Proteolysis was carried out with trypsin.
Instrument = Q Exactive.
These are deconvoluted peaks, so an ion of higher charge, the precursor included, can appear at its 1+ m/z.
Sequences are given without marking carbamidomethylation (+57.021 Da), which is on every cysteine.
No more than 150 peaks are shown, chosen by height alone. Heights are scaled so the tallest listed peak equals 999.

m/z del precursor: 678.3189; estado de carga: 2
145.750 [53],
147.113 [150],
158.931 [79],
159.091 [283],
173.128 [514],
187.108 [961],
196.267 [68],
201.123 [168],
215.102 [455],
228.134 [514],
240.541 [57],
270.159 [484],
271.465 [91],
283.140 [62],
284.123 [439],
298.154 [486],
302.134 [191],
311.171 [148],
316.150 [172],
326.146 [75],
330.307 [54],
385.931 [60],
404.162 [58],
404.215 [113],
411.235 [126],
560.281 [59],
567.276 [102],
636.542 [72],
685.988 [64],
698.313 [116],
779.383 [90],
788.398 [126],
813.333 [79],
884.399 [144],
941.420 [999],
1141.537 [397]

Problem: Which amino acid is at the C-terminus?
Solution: Lysine, K.

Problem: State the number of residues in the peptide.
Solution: It has 12 residues.

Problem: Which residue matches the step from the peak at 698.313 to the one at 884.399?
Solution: Gap: 186.086 | Match: tryptophan (W) | Residue mass: 186.079

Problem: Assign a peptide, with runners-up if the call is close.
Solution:
  DVSIGWMYEGAK [99%]

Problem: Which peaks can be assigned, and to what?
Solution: 147.113 = y1, 159.091 = W immonium, 187.108 = a2, 201.123 = y2-NH3, 215.102 = b2, 284.123 = b3-H2O, 302.134 = b3, 404.215 = y4, 567.276 = y5, 698.313 = y6, 884.399 = y7, 941.420 = y8, 1141.537 = y10

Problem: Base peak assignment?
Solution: That's y8 at m/z 941.420, in other words the last 8 residues (GWMYEGAK), charge 1+.